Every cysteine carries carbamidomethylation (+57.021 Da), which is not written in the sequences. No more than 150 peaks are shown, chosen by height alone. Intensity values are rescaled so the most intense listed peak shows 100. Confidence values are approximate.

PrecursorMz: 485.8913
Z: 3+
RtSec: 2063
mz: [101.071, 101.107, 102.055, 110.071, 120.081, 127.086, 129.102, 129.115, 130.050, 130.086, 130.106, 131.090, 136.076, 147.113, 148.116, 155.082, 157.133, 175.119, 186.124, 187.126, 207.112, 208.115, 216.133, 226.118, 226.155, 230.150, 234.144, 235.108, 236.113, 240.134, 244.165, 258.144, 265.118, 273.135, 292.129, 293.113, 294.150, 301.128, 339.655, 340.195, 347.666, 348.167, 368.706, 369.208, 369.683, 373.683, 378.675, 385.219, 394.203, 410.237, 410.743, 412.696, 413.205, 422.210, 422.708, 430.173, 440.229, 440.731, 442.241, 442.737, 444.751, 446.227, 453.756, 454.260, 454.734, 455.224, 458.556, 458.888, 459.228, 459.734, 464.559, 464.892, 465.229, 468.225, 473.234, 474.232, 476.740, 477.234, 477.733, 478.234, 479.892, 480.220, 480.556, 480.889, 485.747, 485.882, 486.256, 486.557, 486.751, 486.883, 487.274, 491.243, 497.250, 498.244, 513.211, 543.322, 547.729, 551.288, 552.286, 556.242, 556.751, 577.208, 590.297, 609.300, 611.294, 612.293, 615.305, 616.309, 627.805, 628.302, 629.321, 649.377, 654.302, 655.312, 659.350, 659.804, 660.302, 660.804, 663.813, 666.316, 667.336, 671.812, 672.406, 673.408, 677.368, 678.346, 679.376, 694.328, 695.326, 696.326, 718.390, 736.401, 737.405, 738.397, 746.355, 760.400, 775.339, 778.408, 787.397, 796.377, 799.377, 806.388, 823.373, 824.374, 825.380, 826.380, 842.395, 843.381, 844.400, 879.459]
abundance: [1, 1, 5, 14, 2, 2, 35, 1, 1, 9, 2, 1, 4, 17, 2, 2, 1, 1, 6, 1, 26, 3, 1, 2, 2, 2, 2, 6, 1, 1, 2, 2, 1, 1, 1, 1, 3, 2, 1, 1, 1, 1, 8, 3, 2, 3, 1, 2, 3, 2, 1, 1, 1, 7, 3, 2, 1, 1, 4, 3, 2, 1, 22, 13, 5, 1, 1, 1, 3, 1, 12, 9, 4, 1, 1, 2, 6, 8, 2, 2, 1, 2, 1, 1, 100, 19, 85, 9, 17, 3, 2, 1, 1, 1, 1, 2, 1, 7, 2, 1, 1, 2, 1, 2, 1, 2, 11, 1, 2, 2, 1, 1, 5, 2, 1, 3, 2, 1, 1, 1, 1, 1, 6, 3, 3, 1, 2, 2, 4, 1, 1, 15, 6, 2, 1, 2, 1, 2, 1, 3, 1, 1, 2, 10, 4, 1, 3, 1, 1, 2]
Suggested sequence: HYEM[Oxidation]PKYEQSK, probability 99%
Theoretical neutral mass: 1454.6500 Da
Error: +1.4 ppm
Share of listed intensity explained: 22%
Bonds covered: 9 of 10
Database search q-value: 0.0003
Organism: Bacteroides intestinalis
Neutral mass: 1454.652 Da
Order not fixed by the main ion series: P5-K6
Marked peaks:
m/z 101.071: immonium Q
m/z 101.107: immonium K
m/z 102.055: immonium E
m/z 110.071: immonium H
m/z 129.102: y1-H2O
m/z 130.086: y1-NH3
m/z 131.090: y1-NH3 isotope
m/z 136.076: immonium Y
m/z 147.113: y1
m/z 148.116: y1 isotope
m/z 216.133: y2-H2O
m/z 234.144: y2
m/z 273.135: a2
m/z 301.128: b2
m/z 430.173: b3
m/z 440.229: y7++
m/z 440.731: y7++ isotope
m/z 464.559: parent-CH4SO+++
m/z 464.892: parent-CH4SO+++ isotope
m/z 465.229: parent-CH4SO+++ 2nd isotope
m/z 473.234: y4-H2O
m/z 479.892: parent-H2O+++
m/z 480.220: parent-NH3+++
m/z 480.556: parent-NH3+++ isotope
m/z 480.889: parent-NH3+++ 2nd isotope
m/z 491.243: y4
m/z 513.211: b4-CH4SO
m/z 547.729: b8++
m/z 577.208: b4
m/z 627.805: y10-CH4SO++
m/z 628.302: y10-CH4SO++ isotope
m/z 654.302: y5
m/z 659.804: y10++
m/z 660.302: y10++ isotope
m/z 660.804: y10++ 2nd isotope
m/z 879.459: y7

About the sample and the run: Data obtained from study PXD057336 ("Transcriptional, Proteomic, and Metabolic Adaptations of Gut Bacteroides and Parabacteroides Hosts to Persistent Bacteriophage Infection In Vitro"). The proteins had been digested by trypsin. Instrument: Orbitrap Exploris 480; fragmentation: HCD.